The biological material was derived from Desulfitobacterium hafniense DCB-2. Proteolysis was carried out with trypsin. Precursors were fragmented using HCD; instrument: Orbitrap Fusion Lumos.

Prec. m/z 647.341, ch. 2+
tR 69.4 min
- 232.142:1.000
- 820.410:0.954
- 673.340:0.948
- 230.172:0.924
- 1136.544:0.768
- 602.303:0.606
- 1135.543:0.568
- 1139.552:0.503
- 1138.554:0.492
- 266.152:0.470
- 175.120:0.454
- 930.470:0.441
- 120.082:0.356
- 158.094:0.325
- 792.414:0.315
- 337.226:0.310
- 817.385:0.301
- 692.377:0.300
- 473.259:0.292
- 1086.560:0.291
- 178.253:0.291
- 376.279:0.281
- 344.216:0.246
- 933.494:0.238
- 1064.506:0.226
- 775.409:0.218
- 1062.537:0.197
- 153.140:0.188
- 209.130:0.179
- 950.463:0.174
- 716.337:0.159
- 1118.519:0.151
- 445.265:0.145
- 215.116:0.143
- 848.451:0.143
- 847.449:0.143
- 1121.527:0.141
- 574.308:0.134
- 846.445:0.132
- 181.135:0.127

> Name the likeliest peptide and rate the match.
* (+229.16)-NEQ(+0.98)AFIEGR | secure, 99%

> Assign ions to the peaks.
120.082 Imm-F, 158.094 y1-NH3, 175.120 y1, 215.116 y2-NH3, 230.172 cleaved tag, 232.142 y2, 344.216 b1, 445.265 a2, 473.259 b2, 574.308 a3, 602.303 b3, 673.340 b4, 692.377 y6, 792.414 a5, 820.410 b5, 933.494 b6, 950.463 y8, 1062.537 b7

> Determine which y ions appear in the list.
y1, y2, y6 and y8.

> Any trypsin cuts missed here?
Zero missed sites.

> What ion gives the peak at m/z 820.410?
You are looking at b5 at m/z 820.410, which corresponds to the first 5 residues (NEQAF), charge 1+.

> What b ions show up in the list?
b1, b2, b3, b4, b5, b6 and b7.